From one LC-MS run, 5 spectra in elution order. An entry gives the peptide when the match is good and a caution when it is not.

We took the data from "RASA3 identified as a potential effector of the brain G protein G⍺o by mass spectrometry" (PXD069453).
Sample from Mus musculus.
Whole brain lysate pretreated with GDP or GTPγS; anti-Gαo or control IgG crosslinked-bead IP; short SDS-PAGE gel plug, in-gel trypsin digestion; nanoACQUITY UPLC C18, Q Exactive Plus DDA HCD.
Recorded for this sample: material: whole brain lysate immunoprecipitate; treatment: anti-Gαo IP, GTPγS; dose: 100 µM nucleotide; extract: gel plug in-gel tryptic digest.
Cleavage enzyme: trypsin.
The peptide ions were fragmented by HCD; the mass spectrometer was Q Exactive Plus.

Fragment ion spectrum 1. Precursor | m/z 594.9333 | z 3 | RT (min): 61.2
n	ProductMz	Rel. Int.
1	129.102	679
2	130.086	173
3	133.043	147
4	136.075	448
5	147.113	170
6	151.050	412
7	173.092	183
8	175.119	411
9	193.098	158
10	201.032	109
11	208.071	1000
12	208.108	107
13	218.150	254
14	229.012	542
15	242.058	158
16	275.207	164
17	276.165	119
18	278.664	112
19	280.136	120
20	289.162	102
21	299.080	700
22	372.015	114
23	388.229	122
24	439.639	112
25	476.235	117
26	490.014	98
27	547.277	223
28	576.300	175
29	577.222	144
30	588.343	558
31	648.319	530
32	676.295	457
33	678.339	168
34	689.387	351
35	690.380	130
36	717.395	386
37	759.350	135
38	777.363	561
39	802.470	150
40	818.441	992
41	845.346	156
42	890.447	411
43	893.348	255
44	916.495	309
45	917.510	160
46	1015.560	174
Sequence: KM(ox)EDGVGC(cam)LETAEEAK, probability 99%
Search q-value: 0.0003; Order taken from the database: K1-V6, G7-C8
Fragment assignments: y1-H2O 129.102, y1-NH3 130.086, immonium C(cam) 133.043, y1 147.113, y2 218.150, y4 476.235, y5 547.277, y6 648.319, b6 676.295, y7-H2O 759.350, y7 777.363, y8 890.447, b8 893.348

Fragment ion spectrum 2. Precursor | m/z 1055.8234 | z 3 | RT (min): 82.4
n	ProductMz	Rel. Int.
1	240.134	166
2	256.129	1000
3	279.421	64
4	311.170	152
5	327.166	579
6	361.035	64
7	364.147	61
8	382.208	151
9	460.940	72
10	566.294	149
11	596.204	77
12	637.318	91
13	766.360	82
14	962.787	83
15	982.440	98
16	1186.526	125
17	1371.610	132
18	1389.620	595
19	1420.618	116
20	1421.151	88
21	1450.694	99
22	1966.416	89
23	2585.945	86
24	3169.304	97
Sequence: (ac)-AAAAPAAAASPEAPAVSGSADPETGDEDSREVR, probability 60% or anything else, probability 40%
Fragment assignments: internal AAP 240.134, b3 256.129, internal AAAP 311.170, b4 327.166, internal PAAAA 382.208, b7 566.294, b8 637.318, y28 2+ 1371.610, y12 1389.620

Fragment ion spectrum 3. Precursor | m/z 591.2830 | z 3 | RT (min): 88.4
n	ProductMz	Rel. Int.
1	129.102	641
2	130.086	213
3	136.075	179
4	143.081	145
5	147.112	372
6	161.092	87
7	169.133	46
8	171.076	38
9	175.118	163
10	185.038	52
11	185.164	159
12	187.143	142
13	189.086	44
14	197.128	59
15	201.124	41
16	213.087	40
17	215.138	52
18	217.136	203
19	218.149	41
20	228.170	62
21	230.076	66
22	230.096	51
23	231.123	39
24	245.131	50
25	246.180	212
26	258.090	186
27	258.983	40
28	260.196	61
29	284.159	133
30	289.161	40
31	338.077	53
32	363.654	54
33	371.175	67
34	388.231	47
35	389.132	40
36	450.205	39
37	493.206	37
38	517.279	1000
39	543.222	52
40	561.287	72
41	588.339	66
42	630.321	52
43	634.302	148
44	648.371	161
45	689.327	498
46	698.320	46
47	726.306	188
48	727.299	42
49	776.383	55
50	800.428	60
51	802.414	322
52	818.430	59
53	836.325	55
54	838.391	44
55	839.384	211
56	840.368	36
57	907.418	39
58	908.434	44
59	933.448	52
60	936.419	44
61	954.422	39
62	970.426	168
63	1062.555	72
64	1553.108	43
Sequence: DSKHEELMLGDPC(cam)LK, probability 99%
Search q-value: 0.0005; Order taken from the database: D1-E6, G10-D11, P12-C13
Fragment assignments: y1-H2O 129.102, y1-NH3 130.086, y1 147.112, internal DP 213.087, internal LM-CO 217.136, internal PC(cam)-CO 230.096, internal LM 245.131, internal PC(cam) 258.090, y2 260.196, b6 2+ 363.654, internal PC(cam)L 371.175, b4-H2O 450.205, y4 517.279, y6 689.327, b6 726.306, y13-H2O 2+ 776.383, y7 802.414, b7 839.384, y8 933.448, b8 970.426

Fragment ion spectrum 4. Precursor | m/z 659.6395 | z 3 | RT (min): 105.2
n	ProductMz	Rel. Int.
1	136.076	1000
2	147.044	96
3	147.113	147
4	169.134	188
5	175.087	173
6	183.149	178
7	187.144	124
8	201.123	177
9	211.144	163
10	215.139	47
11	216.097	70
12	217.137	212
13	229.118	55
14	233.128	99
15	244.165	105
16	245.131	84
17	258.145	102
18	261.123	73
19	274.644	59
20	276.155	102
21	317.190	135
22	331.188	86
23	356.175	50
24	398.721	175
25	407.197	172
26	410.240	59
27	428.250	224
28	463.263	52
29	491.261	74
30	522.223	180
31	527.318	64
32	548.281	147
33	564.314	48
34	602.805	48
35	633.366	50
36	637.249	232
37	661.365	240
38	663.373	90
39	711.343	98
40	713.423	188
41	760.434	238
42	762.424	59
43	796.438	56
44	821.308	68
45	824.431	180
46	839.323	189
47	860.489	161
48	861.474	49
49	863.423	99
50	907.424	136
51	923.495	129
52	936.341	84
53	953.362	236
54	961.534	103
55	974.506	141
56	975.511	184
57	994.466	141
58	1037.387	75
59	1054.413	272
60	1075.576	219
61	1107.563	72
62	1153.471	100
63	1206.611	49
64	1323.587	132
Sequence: YPIEHGIITNW(ox)DDMEK, probability 95%
Order taken from the database: I3-I8
Fragment assignments: immonium Y 136.076, y1 147.113, a2 233.128, y2-H2O 258.145, b2 261.123, y2 276.155, y3 407.197, y4 522.223, y5 637.249, y6-H2O 821.308, y6 839.323, y15 2+ 907.424, b8 923.495, y7-NH3 936.341, y7 953.362, y8-NH3 1037.387, y8 1054.413
Further peaks fit a co-eluting peptide: IMNTFSVVPSPK [z=2] - y2 244.165, b2 245.131, y4 428.250, y5 527.318, y7 713.423, y8 860.489, y9 961.534, y10 1075.576, y11 1206.611

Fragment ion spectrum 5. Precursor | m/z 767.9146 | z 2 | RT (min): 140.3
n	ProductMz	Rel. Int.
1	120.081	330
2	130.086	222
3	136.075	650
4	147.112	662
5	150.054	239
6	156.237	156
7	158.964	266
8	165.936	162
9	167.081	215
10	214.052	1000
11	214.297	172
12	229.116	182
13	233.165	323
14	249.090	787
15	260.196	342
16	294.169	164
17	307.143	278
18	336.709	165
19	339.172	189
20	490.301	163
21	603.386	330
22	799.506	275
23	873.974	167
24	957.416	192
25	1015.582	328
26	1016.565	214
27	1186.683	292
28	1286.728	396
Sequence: TM(ox)TGLDTPVLMVIK, probability 99%
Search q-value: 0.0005; Order taken from the database: T1-M2, T3-L5, D6-T7, P8-V9, M11-V12
Fragment assignments: y1-NH3 130.086, y1 147.112, b2 249.090, y2 260.196, y4 490.301, y5 603.386, y7 799.506, y9 1015.582, y12 1286.728